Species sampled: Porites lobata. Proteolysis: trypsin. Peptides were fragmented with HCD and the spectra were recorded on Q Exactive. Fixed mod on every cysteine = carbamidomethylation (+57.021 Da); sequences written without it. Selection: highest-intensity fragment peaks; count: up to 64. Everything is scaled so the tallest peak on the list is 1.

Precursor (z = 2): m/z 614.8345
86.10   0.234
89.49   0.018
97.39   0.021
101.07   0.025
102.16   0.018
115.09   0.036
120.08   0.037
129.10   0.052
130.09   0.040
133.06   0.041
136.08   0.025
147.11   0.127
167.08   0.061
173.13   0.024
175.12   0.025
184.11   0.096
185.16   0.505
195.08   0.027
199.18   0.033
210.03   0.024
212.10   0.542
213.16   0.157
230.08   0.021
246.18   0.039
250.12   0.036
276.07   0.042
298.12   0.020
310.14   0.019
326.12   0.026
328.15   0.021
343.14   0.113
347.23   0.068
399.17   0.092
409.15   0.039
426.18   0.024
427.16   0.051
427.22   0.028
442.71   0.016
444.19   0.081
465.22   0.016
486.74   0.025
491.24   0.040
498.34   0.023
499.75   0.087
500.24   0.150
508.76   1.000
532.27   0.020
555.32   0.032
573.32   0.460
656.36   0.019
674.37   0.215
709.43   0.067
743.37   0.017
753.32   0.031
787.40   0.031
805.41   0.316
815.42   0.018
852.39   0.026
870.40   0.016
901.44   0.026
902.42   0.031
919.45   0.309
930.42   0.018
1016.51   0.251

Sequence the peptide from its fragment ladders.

A precursor at m/z 614.8345 with charge 2+ means a neutral mass of 1227.654 Da.

Stepping through the y ions from the C-terminus, beginning from water plus a proton (19.018):
y1 147.11: +128.09 = K
y2 246.18: +99.07 = V
y3 347.23: +101.05 = T
y5 573.32: +226.09 = a gap that may be E + P (this step gives no order)
y6 674.37: +101.05 = T
y7 805.41: +131.04 = M
y8 919.45: +114.04 = N
y9 1016.51: +97.06 = P
From: last y ion; to: whole peptide (MH+); difference: 212.15 = a gap that may be L/I + V (this step gives no order)

Together the steps give [212.15 Da]PNMT[226.09 Da]TVK, with each open stretch written as its mass.

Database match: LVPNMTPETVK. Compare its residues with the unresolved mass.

The gap of 212.15 is LV, calculated 212.152.
The gap of 226.09 is PE, calculated 226.095.
Peptide mass: 1227.653 Da (calculated).

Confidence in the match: confident, 99%
Ion assignments:
147.11 y1
246.18 y2
347.23 y3
573.32 y5
674.37 y6
805.41 y7
919.45 y8
1016.51 y9
508.76 y9++
213.16 b2
129.10 y1-H2O
130.09 y1-NH3
555.32 y5-H2O
656.36 y6-H2O
787.40 y7-H2O
901.44 y8-H2O
902.42 y8-NH3
499.75 y9-H2O++
500.24 y9-NH3++
185.16 a2
184.11 internal PN-CO
212.10 internal PN
310.14 internal TPE-H2O
328.15 internal TPE
343.14 internal PNM
427.22 internal PETV
444.19 internal PNMT
86.10 immonium L/I